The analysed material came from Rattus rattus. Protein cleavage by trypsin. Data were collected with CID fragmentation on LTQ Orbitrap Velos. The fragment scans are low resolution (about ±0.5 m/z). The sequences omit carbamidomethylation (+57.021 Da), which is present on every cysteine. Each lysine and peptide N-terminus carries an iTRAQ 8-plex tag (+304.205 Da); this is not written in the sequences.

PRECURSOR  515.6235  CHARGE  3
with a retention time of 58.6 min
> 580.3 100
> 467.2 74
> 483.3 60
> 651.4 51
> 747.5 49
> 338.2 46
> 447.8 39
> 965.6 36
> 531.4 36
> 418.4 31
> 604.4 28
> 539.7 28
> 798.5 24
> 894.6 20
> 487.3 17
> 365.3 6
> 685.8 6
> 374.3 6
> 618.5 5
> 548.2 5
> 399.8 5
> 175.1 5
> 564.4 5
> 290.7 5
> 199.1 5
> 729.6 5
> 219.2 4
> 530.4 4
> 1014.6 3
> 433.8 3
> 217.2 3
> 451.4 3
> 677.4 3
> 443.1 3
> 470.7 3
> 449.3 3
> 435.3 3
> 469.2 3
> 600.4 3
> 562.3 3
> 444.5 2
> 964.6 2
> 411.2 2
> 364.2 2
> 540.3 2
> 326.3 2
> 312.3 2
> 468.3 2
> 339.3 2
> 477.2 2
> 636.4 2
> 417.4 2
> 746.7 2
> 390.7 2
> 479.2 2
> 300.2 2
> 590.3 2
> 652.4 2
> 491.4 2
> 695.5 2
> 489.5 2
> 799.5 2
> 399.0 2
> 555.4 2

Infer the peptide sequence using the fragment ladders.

From precursor m/z 515.6235 and charge 3+, the neutral mass comes to 1543.849 Da.

The y series goes from the C-terminus, and its starting value is water plus a proton (19.018):
y1 175.1: +156.1 = R
y2 338.2: +163.1 = Y
y3 467.2: +129.0 = E
y4 580.3: +113.1 = L/I
y5 651.4: +71.1 = A
y6 798.5: +147.1 = F
y8 1014.6: +216.1 = a gap that fits D + T, or E + S (order open)
Intact peptide (MH+) less the final y ion: 530.3 = a gap that fits E + P, or L/I + L/I, after taking off the terminal +304.21 (order open)

b series (read from the N-terminus; start 1.007, a proton):
b1 418.4: +417.4 = L/I with the terminal +304.21
b2 531.4: +113.0 = L/I
b3 618.5: +87.1 = S
b4 747.5: +129.0 = E
b5 894.6: +147.1 = F
b6 965.6: +71.0 = A

The match is IISEFALEYR (calculated mass 1543.855 Da). Telling L from I takes more than these masses.

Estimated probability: 99%
Ion assignments: y1 = 175.1, y4++ = 290.7, y5++ = 326.3, y2 = 338.2, y6++ = 399.8, b1 = 418.4, b5++ = 447.8, y3-H2O = 449.3, y3 = 467.2, y3 isotope = 468.3, b6++ = 483.3, b2 = 531.4, b7++ = 539.7, y4-H2O = 562.3, y9++ = 564.4, y4 = 580.3, b3-H2O = 600.4, b8++ = 604.4, b3 = 618.5, y5 = 651.4, y5 isotope = 652.4, b4-H2O = 729.6, b4 = 747.5, y6 = 798.5, y6 isotope = 799.5, b5 = 894.6, b6 = 965.6, y8 = 1014.6